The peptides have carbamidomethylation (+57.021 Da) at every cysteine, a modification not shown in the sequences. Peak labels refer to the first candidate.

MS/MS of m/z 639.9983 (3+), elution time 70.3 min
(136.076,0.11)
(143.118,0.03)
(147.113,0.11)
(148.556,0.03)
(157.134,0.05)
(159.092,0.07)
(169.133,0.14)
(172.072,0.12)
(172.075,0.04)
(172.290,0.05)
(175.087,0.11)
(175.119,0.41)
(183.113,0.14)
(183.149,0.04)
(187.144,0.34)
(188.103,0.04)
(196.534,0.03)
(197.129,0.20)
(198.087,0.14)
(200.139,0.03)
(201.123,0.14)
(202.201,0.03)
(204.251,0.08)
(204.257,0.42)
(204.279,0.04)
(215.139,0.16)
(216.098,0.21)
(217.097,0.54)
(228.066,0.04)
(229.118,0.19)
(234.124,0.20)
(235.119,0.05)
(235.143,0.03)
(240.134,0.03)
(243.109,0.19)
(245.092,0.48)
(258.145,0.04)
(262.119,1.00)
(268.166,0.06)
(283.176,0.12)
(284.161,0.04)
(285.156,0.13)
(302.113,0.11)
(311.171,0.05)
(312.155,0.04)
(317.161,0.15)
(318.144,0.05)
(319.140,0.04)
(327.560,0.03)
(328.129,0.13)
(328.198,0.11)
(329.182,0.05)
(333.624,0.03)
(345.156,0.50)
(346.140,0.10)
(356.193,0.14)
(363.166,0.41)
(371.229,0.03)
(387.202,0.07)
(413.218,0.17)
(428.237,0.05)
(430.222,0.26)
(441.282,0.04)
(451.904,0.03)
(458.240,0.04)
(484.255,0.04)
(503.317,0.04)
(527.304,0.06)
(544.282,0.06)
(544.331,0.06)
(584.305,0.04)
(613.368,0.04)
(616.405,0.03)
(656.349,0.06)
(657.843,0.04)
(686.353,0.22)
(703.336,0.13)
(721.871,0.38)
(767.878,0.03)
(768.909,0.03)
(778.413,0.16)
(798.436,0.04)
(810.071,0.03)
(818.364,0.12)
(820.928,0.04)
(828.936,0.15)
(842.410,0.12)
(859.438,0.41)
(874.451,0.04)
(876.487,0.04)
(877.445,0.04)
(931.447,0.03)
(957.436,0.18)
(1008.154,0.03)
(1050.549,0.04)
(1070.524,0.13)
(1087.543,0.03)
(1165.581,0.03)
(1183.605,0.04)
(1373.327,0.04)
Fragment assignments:
172.072: int GN
175.119: y1
187.144: int TL-CO
188.103: int NT-CO
197.129: int TL-H2O
198.087: int NT-H2O
201.123: int LD-CO
215.139: int TL
216.098: int NT
229.118: int LD
234.124: a2
243.109: int AGN
245.092: b2-NH3
262.119: b2
285.156: int GNL
311.171: int NTL-H2O
329.182: int NTL
345.156: b3-H2O
346.140: b3-NH3
356.193: int LAGN
363.166: b3
428.237: y3-NH3
430.222: y7^2
458.240: b4-H2O
527.304: y4-NH3
544.282: y9^2
544.331: y4
656.349: y5-NH3
657.843: y11^2
686.353: y12^2
721.871: y13^2
778.413: y14^2
828.936: y15^2
842.410: y7-NH3
859.438: y7
877.445: y16-NH3^2
957.436: y8-NH3
1070.524: y9-NH3
1087.543: y9
1183.605: y10-NH3
Top hit: FNTLAGNLLDGEEVNRR (0.99)
Formula: C81H132N26O28
Calculated mass: 1916.9704 Da
Precursor error: +1.4 ppm
Matched intensity: 64%
Bonds covered: 9 of 16
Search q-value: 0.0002
Observed mass: 1916.973 Da

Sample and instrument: Digestion: trypsin. Measured on Q Exactive.